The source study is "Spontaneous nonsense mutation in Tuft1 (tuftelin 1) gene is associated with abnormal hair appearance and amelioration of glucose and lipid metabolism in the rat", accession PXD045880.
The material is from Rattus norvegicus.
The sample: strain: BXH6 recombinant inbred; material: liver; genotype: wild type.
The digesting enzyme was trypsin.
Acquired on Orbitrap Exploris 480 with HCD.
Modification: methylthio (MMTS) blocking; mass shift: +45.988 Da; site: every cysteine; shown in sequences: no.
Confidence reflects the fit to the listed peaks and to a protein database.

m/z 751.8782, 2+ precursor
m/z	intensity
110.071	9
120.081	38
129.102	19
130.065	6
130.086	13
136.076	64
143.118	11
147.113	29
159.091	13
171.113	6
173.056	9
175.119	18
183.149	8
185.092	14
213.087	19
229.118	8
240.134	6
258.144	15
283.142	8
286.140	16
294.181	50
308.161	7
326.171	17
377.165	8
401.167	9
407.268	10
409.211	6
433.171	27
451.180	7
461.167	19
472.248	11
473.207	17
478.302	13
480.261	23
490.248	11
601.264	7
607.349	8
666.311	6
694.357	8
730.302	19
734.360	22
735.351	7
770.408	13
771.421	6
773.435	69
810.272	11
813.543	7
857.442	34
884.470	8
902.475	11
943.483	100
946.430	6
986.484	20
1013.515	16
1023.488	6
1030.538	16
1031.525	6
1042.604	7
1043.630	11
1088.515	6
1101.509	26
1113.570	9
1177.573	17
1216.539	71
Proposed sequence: DPLM[Oxidation]QEPPVWFK
Confidence: 90%
Chemical formula: C71H103N15O19S
Matched intensity: 41%
Backbone bonds with an ion: 9 of 11
Protein match: Sigma intracellular receptor 2 (Tmem97, Q5U3Y7)
Residues: 56-67
Marked peaks: 120.081 [imm(F)] | 129.102 [y1-H2O] | 130.086 [y1-NH3] | 147.113 [y1] | 159.091 [imm(W)] | 185.092 [a2] | 213.087 [b2] | 294.181 [y2] | 308.161 [b3-H2O] | 326.171 [b3] | 409.211 [b4-CH4SO] | 473.207 [b4] | 480.261 [y3] | 601.264 [b5] | 666.311 [b6-CH4SO] | 694.357 [y11²⁺] | 730.302 [b6] | 773.435 [y6] | 884.470 [y7-H2O] | 902.475 [y7] | 1013.515 [y8-NH3] | 1023.488 [b9] | 1030.538 [y8] | 1113.570 [y9-CH4SO] | 1177.573 [y9]